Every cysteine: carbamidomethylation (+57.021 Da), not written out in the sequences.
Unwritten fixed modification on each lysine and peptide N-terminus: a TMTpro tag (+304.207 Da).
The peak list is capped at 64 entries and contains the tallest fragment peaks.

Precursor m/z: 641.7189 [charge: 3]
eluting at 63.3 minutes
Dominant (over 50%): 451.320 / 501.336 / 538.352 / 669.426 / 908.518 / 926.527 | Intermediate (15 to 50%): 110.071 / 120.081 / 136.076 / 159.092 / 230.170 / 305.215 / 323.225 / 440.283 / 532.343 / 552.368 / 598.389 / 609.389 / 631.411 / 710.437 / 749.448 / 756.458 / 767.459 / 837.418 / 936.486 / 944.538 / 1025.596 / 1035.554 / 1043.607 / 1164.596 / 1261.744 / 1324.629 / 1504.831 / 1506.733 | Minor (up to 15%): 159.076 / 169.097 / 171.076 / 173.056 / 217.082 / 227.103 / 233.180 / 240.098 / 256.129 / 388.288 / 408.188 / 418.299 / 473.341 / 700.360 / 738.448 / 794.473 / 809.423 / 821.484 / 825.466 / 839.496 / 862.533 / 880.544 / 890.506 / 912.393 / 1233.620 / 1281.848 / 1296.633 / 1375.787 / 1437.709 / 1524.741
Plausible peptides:
#1 PVPASTSVLGTASK [near certain, 99%]
Mods: only the fixed ones
Elemental formula: C73[13C]14H149N17[15N]4O26
Monoisotopic mass: 1922.1334 Da
Explained intensity: 49%
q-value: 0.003
Protein: E3 ubiquitin-protein ligase CBL (Cbl, A0A8I6G3R2)
Labelled peaks:
501.336  b2
926.527  b7-H2O
451.320  y1
538.352  y2
669.426  b4
767.459  y5
756.458  b5
749.448  y5-H2O
609.389  y3
305.215  intact tag
944.538  b7
1025.596  b8-H2O
598.389  b3
710.437  y4
1043.607  b8
839.496  b6-H2O
862.533  y6-H2O
738.448  b5-H2O
880.544  y6
256.129  PAS internal
473.341  a2
159.076  AS internal
169.097  PA internal

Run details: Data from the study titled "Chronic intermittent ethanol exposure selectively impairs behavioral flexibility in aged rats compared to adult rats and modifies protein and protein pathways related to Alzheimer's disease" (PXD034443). This one is from Rattus norvegicus. Recorded for this sample: material: hippocampus; time: young adult (8 weeks old at start); tmt mix: ethanol gavage and water gavage rats; fraction: 13. Digestion: trypsin. Recorded on Q Exactive HF.